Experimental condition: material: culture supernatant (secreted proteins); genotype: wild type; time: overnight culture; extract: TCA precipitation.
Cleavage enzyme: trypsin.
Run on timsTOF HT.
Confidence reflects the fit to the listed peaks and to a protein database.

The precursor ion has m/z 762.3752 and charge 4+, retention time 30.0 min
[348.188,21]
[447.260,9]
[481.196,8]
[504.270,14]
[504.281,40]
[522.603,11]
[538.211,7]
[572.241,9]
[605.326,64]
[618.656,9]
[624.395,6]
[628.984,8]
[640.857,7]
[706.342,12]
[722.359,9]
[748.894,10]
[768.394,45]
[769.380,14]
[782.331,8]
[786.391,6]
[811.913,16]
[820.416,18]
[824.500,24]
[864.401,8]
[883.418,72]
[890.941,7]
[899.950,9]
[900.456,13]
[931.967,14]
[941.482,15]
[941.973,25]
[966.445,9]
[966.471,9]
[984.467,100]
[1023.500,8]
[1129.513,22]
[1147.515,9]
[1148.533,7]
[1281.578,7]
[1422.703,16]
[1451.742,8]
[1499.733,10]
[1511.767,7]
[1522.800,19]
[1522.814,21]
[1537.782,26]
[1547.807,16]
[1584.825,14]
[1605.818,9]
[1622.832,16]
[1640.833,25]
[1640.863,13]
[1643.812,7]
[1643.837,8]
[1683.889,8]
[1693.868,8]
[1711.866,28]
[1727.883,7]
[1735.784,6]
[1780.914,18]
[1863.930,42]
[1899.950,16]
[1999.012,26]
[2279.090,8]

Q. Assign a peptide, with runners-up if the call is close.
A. VTVKPNGKPVMEN[Deamidated]TSGASTYTDYTGVNSK 0.95

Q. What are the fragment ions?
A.
* 984.467 = y9
* 883.418 = y8
* 605.326 = y6
* 768.394 = y7
* 504.281 = y5
* 1711.866 = b17
* 1640.833 = b16
* 941.973 = b19-NH3²⁺
* 824.500 = b8
* 1129.513 = y10-H2O
* 348.188 = y3
* 1899.950 = b19
* 1622.832 = b16-H2O
* 811.913 = b16-H2O²⁺
* 941.482 = b19-H2O²⁺
* 900.456 = b18²⁺+i
* 748.894 = b14²⁺
* 447.260 = y4
* 899.950 = b18²⁺
* 572.241 = internal-PVMEN[Deamidated]
* 1023.500 = b20-NH3²⁺
* 2279.090 = b22
* 481.196 = internal-TYTD
* 1693.868 = b17-H2O
* 640.857 = b12²⁺